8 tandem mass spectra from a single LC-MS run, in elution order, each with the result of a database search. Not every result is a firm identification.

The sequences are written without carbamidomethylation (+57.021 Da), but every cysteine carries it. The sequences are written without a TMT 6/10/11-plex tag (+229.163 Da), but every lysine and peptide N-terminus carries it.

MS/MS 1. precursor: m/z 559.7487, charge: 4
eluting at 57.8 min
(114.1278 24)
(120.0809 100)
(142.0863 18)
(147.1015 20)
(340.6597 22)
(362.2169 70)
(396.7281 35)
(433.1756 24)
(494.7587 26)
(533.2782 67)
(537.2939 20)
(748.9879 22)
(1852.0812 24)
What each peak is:
  362.2169 y6++
  533.2782 b3
  396.7281 y7-H3PO4++
  537.2939 y10-H3PO4++
  120.0809 Imm-F
ID: STDM[Oxidation]GFT[Phospho]PPSS[Phospho]PPTRPR (highly likely)

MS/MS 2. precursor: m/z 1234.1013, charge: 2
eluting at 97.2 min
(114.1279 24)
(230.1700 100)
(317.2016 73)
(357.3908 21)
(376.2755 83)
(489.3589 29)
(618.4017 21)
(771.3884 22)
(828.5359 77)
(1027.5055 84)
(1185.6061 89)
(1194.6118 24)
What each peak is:
  376.2755 y1
  489.3589 y2
  618.4017 y3
  828.5359 y5
  317.2016 b1
  771.3884 b5
  230.1700 intact tag
ID: SPPEMLESDCPS[Phospho]PLELK (more likely than not); SPPEMLES[Phospho]DCPSPLELK (less likely)
The fragments leave the site open.

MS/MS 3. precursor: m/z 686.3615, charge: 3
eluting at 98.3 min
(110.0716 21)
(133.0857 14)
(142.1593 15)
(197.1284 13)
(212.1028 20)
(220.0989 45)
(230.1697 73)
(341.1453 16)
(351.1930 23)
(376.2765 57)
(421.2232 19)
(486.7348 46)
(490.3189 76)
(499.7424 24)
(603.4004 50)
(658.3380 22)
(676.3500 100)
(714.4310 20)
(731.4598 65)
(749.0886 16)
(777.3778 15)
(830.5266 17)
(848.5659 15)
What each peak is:
  376.2765 y1
  490.3189 y2
  603.4004 y3
  731.4598 y4
  830.5266 y5
  714.4310 y4-NH3
  676.3500 b4-H3PO4
  212.1028 internal PN
  341.1453 internal PNE
  230.1697 intact tag
ID: FDTT[Phospho]PNELVQLNK (more likely than not); FDT[Phospho]TPNELVQLNK (less likely)
The fragments leave the site open.

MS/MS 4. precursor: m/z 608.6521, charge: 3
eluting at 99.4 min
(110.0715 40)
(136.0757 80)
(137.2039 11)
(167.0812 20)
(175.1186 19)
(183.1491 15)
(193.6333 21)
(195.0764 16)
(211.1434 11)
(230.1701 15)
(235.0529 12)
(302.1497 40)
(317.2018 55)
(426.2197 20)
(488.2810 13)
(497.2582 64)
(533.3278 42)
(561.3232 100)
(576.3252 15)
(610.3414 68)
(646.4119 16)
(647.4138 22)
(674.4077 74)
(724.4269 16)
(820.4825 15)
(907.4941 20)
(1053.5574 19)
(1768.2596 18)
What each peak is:
  175.1186 y1
  426.2197 y3
  497.2582 y4
  610.3414 y5
  820.4825 y7
  317.2018 b1
  561.3232 b3
  674.4077 b4
  533.3278 a3
  646.4119 a4
  183.1491 internal PI-CO
  211.1434 internal PI
  110.0715 Imm-H
  136.0757 Imm-Y
  230.1701 intact tag
ID: SPFIYS[Phospho]PIIAHNR (about even); SPFIY[Phospho]SPIIAHNR (about even)
The fragments leave the site open.

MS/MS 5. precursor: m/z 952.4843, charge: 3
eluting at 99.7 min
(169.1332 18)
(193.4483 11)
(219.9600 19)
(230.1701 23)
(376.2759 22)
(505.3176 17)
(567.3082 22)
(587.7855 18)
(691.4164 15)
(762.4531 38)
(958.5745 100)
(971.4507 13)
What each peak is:
  376.2759 y1
  505.3176 y2
  691.4164 y4
  762.4531 y5
  958.5745 y7
  567.3082 b3
  230.1701 intact tag
ID: AEHICTYSLS[Phospho]PSELPVASVEK (about even); AEHICTYS[Phospho]LSPSELPVASVEK (less likely); AEHICTYSLSPS[Phospho]ELPVASVEK (less likely); AEHICTY[Phospho]SLSPSELPVASVEK (less likely)
The fragments leave the site open.

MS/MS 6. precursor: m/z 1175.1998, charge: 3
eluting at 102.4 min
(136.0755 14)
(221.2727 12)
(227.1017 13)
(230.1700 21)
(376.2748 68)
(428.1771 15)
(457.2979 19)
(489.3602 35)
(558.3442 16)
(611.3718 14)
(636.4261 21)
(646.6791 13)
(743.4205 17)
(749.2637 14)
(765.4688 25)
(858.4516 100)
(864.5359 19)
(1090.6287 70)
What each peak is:
  376.2748 y1
  489.3602 y2
  636.4261 y3
  765.4688 y4
  864.5359 y5
  1090.6287 y7
  457.2979 b2
  558.3442 b3
  743.4205 b5
  858.4516 b6
  611.3718 b4-H2O
  227.1017 internal PE
  136.0755 Imm-Y
  230.1700 intact tag
ID: NLTANDPS[Phospho]QDYVASDCEEDPEVEFLK (about even); NLTANDPSQDYVAS[Phospho]DCEEDPEVEFLK (less likely); NLTANDPSQDY[Phospho]VASDCEEDPEVEFLK (less likely)
The fragments leave the site open.

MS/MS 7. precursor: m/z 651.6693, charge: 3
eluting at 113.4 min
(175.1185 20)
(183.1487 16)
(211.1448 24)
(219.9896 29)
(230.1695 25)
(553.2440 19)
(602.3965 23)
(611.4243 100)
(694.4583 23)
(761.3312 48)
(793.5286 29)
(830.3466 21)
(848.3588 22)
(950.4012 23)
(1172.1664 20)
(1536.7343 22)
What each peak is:
  175.1185 y1
  611.4243 y5
  761.3312 b4
  848.3588 b5
  694.4583 y6-H3PO4
  793.5286 y7-H3PO4
  830.3466 b5-H2O
  183.1487 internal PI-CO
  211.1448 internal PI
  230.1695 intact tag
ID: WDDDSTIVT[Phospho]PIILR (highly likely)

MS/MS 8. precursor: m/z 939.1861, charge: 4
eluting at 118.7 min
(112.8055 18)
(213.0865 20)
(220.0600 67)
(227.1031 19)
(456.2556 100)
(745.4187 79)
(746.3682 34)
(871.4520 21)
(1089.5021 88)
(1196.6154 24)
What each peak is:
  456.2556 y4
  871.4520 y8
  1196.6154 y11
  746.3682 b4
  1089.5021 b7
  213.0865 internal PD
  227.1031 internal PE
ID: LQCDVEDIIT[Phospho]PEPETS[Phospho]PPFPDLSSQLPPSR (about even); LQCDVEDIITPEPET[Phospho]S[Phospho]PPFPDLSSQLPPSR (less likely); LQCDVEDIIT[Phospho]PEPET[Phospho]SPPFPDLSSQLPPSR (less likely)
The fragments leave the site open.

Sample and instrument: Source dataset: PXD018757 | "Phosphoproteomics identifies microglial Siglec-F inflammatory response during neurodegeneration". The sample comes from Mus musculus. Recorded for this sample: method: TMT labelled, phosphopeptide enrichment, LC-MS/MS. Enzyme used for proteolysis: trypsin. Tandem mass spectra were obtained by HCD.